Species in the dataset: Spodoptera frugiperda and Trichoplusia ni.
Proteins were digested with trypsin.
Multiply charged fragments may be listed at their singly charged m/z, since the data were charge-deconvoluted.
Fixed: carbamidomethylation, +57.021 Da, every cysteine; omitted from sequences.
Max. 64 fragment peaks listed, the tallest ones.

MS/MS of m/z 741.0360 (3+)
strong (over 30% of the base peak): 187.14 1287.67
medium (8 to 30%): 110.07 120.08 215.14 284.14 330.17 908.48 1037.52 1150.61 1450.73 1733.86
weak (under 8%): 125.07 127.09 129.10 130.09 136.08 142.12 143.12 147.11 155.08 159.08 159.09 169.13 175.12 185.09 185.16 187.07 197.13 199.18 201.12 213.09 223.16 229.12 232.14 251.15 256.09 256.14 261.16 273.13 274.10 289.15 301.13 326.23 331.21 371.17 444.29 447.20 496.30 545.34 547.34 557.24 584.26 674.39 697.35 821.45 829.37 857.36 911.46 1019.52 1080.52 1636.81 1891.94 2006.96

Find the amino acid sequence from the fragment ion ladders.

With a charge of 3+, the precursor at m/z 741.0360 amounts to 2220.086 Da as a neutral molecule.

Reading the y ions from the C-terminus, with water plus a proton (19.018) as the start:
y1 175.12: +156.10 = R
y2 232.14: +57.02 = G
y3 331.21: +99.07 = V
y4 444.29: +113.08 = L/I
y5 545.34: +101.05 = T
y6 674.39: +129.05 = E
y7 821.45: +147.06 = F
y8 908.48: +87.03 = S
y9 1037.52: +129.04 = E
y10 1150.61: +113.09 = L/I
y11 1287.67: +137.06 = H
y12 1450.73: +163.06 = Y
y13 1636.81: +186.08 = W
y14 1733.86: +97.05 = P
y16 1891.94: +158.08 = a gap that may be A + S, or G + T (this step gives no order)
y17 2006.96: +115.02 = D
Last y -> MH+ (whole peptide): 214.13 = a gap that may be L/I + T (this step gives no order)

The b series goes from the N-terminus, and its starting value is a proton (1.007):
b2 215.14: +214.13 = a gap that may be L/I + T (this step gives no order)
b3 330.17: +115.03 = D

Reading, N- to C-terminus: [214.13 Da]D[158.08 Da]PWYHLESFETLVGR (unresolved stretches are given as masses). L stands for leucine or isoleucine, which have the same mass.

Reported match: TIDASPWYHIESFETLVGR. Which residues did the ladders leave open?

214.13 = TI (calculated 214.132)
158.08 = AS (calculated 158.069)
Calculated mass 2220.085 Da; observed 2220.086 Da.

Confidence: secure
Identified fragments:
y1	175.12
y2	232.14
y3	331.21
y4	444.29
y5	545.34
y6	674.39
y7	821.45
y8	908.48
y9	1037.52
y10	1150.61
y11	1287.67
y12	1450.73
y13	1636.81
y14	1733.86
y16	1891.94
y17	2006.96
b2	215.14
b3	330.17
y9-H2O	1019.52
b2-H2O	197.13
a2	187.14
AS internal	159.08
SP internal	185.09
DA internal	187.07
ID-CO internal	201.12
HI-CO internal	223.16
ID internal	229.12
HI internal	251.15
DAS-H2O internal	256.09
PW-CO internal	256.14
YH-CO internal	273.13
DAS internal	274.10
PW internal	284.14
YH internal	301.13
PWY internal	447.20
PWYH internal	584.26
PWYHI internal	697.35
Imm-H	110.07
Imm-F	120.08
Imm-Y	136.08
Imm-W	159.09